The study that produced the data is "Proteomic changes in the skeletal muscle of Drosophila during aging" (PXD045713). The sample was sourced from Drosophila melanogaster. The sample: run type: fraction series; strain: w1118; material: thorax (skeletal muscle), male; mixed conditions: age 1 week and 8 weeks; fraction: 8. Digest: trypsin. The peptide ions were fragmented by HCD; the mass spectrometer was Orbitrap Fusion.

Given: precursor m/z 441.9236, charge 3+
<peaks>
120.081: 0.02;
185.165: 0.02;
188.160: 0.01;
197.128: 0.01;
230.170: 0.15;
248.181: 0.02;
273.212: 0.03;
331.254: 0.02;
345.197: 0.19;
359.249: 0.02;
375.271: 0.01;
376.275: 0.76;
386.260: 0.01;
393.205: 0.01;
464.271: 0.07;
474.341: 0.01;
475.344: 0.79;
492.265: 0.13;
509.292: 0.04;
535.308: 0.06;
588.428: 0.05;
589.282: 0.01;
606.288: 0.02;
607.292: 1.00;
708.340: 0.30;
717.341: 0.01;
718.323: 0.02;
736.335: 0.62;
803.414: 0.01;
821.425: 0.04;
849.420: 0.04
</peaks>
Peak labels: immonium F (120.081), tag ion (230.170), b1 (345.197), y1-NH3 (359.249), y1 (376.275), a2 (464.271), y2 (475.344), b2 (492.265), y3 (588.428), b3-H2O (589.282), b3 (607.292), a4 (708.340), b4-H2O (718.323), b4 (736.335), a5 (821.425), b5 (849.420)
Interpretation: [TMT6plex]-DFDEIVK[TMT6plex]
How sure: 99%
Alternatives: none found
Mods: a TMT 6/10/11-plex tag on the N-terminus and a TMT 6/10/11-plex tag on K7 | Molecular formula: C55[13C]8H100N10[15N]2O18 | Calculated mass: 1322.7488 Da | Error: +0.2 ppm | Intensity explained: 93% | Bond coverage: 6 of 6 | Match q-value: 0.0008 | Measured neutral mass: 1322.749 Da | Residues the ladder does not order: none